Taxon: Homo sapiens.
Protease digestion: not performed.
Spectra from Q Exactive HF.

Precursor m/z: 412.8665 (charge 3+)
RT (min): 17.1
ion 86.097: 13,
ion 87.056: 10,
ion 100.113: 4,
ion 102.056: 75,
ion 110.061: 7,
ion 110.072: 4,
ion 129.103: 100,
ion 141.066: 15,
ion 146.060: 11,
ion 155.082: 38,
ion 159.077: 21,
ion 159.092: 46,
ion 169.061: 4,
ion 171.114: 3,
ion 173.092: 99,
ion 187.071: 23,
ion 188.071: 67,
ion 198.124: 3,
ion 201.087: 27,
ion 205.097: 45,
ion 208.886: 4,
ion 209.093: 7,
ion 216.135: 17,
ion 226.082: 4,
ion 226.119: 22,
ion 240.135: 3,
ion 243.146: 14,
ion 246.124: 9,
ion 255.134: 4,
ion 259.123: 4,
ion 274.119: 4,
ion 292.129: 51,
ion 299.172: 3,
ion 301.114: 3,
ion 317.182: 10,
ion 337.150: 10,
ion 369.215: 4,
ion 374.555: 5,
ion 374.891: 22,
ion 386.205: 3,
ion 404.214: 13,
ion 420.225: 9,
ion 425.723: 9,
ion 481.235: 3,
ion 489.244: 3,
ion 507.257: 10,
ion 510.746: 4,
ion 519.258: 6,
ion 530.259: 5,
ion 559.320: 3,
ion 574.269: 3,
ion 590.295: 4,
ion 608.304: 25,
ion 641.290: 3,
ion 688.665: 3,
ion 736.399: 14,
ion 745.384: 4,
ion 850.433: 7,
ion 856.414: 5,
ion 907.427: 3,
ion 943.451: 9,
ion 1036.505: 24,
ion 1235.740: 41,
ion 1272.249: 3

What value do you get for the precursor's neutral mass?
Computed: 1235.578 Da. Method: (m/z − 1.00728) × 3.

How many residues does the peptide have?
A total of 11 residues.

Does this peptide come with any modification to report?
No reportable modification.

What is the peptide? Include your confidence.
AEGENKTSKSW, 0.99

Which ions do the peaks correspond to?
imm N at 87.06, imm E at 102.06, imm W at 159.09, a2 at 173.09, b2 at 201.09, y1 at 205.10, y2-H2O at 274.12, y2 at 292.13, internal KTS-H2O at 299.17, internal GEN at 301.11, internal KTS at 317.18, internal TSKS at 404.21, y3 at 420.23, y7^2 at 425.72, y4-H2O at 489.24, y4 at 507.26, y10-H2O^2 at 574.27, y5-H2O at 590.30, y5 at 608.30, y6 at 736.40, y9 at 1036.51

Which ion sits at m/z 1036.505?
The peak at m/z 1036.505 belongs to y9, i.e. the last 9 residues (GENKTSKSW), charge 1+.

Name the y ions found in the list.
y1, y2, y3, y4, y5, y6, y7 and y9.